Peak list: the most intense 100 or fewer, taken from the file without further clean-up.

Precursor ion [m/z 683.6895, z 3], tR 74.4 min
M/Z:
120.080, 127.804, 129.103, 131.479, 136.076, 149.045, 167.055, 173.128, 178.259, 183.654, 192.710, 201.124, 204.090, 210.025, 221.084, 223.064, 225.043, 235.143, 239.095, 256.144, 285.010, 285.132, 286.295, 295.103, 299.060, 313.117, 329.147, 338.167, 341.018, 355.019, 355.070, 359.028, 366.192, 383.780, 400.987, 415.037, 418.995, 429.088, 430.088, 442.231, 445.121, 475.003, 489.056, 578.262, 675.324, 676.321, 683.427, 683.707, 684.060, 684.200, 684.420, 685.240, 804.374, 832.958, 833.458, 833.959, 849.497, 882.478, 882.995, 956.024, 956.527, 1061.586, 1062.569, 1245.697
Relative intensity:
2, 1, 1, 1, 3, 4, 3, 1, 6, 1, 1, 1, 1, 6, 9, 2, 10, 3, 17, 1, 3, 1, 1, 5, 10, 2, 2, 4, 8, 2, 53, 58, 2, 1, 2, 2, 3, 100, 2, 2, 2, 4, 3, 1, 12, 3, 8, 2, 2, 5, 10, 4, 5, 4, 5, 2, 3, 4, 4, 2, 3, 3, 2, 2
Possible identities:
1. AGFPIHLLPDIAEPGSMAGR: probable
Mods: none
Calculated monoisotopic mass: 2048.0513 Da
Matched intensity: 7%
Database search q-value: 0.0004
Protein match: Sedoheptulokinase (Shpk, Q9D5J6)
Organism: Mus musculus
Precursor neutral mass: 2048.047 Da
Order not fixed by the main ion series: A1-L8, P9-D10, I11-A12, G15-R20
Explained peaks: imm F = 120.080 | y7++ = 338.167 | y6 = 578.262 | y7 = 675.324 | y8 = 804.374 | b8 = 849.497 | b10 = 1061.586 | b12 = 1245.697

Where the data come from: The specimen is from Mus musculus. Sample conditions: material: kidney; time: adult; extract: 80S ribosome (monosome) proteins. Digestion: trypsin. Fragmentation: HCD; instrument: Orbitrap Fusion Lumos.